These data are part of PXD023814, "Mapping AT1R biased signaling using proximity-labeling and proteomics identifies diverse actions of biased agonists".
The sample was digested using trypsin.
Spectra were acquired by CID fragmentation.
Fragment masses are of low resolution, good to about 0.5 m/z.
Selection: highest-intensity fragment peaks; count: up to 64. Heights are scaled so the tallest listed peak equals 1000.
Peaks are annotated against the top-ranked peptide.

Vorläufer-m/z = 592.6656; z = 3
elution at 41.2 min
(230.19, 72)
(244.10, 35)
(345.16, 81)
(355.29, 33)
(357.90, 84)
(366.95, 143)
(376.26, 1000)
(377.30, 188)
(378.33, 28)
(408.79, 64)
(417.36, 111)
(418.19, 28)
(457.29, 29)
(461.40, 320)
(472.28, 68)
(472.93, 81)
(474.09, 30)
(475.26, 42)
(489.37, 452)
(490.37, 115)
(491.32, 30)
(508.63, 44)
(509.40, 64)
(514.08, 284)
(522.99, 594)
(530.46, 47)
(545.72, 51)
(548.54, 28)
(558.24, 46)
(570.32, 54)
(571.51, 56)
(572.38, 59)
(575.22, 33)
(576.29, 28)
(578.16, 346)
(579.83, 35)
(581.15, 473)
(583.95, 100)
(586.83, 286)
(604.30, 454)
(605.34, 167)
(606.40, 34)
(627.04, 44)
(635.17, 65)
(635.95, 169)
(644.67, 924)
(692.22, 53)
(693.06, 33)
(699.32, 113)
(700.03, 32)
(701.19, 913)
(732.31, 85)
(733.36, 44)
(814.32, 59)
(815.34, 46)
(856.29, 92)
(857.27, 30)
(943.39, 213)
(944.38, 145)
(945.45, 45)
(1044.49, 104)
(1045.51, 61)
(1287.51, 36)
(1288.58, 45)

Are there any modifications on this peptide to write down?
Yes, the peptide carries a TMT 6/10/11-plex tag on the N-terminus and a TMT 6/10/11-plex tag on K11.

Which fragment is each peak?
376.26	y1
489.37	y2
604.30	y3
732.31	y4
366.95	y4^2+
417.36	y5^2+
457.29	b2
570.32	b3
699.32	b4
814.32	b5
943.39	b6
1044.49	b7
522.99	b7^2+
1287.51	b9
644.67	b9^2+
701.19	b10^2+
472.93	y6-H2O^2+
377.30	y1 isotope
490.37	y2 isotope
605.34	y3 isotope
733.36	y4 isotope
944.38	b6 isotope
1045.51	b7 isotope

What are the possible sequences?
[TMT6plex]-INLEDETQDLK[TMT6plex]
Conf.: secure
Alternative assignments: none

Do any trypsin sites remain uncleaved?
None were missed.

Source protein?
Ankyrin repeat domain-containing protein 26 (ANKRD26, Q9UPS8), residues 1250 to 1260.

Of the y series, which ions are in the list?
y1, y2, y3, y4 and y5.